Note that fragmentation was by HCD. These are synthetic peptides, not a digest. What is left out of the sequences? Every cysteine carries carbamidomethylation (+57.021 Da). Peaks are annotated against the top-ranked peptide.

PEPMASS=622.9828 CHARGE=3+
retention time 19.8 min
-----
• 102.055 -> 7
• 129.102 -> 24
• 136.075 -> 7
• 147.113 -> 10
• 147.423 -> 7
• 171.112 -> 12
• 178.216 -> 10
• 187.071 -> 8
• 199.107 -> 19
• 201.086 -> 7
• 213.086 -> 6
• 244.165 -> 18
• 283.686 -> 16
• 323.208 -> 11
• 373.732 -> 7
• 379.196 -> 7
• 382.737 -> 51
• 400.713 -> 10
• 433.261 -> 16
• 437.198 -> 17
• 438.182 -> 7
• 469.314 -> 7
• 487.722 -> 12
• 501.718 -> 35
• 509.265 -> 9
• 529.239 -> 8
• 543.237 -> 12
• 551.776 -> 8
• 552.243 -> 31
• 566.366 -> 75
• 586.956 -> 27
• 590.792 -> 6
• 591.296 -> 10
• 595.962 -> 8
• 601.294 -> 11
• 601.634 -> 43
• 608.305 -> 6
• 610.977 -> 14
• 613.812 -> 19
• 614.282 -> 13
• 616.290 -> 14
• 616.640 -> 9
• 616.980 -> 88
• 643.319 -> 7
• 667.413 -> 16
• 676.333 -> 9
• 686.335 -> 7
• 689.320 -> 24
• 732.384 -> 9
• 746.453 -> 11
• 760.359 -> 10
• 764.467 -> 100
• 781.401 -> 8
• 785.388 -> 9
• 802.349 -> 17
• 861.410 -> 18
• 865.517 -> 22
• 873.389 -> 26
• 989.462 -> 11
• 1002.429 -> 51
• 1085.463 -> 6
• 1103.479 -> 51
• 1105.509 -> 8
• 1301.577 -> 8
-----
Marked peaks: 147.113 -> y1 +K; 244.165 -> y2 +P; 469.314 -> y4 +PK; 566.366 -> y5 +P; 283.686 -> y5^2; 667.413 -> y6 +T; 764.467 -> y7 +P; 382.737 -> y7^2; 865.517 -> y8 +T; 433.261 -> y8^2; 187.071 -> b2 +GE; 802.349 -> b7; 873.389 -> b8 +A; 437.198 -> b8^2; 1002.429 -> b9 +E; 501.718 -> b9^2; 1103.479 -> b10 +T; 552.243 -> b10^2; 1301.577 -> b12 +PT; 129.102 -> y1-H2O; 746.453 -> y7-H2O; 373.732 -> y7-H2O^2; 1085.463 -> b10-H2O; 543.237 -> b10-H2O^2; 616.980 -> precursor-H2O^3; 171.112 -> internal TP-CO; 199.107 -> internal TP; 201.086 -> internal AE; 323.208 -> internal PPK; 102.055 -> Imm-E
Call: GEIRDACAETPTPPKPK
How sure: 99%
Next best: none close
Mods: only the fixed ones; Calculated monoisotopic mass: 1865.9305 Da; Precursor neutral mass: 1865.927 Da; Order not fixed by the main ion series: G1-E2, I3-C7, P14-K15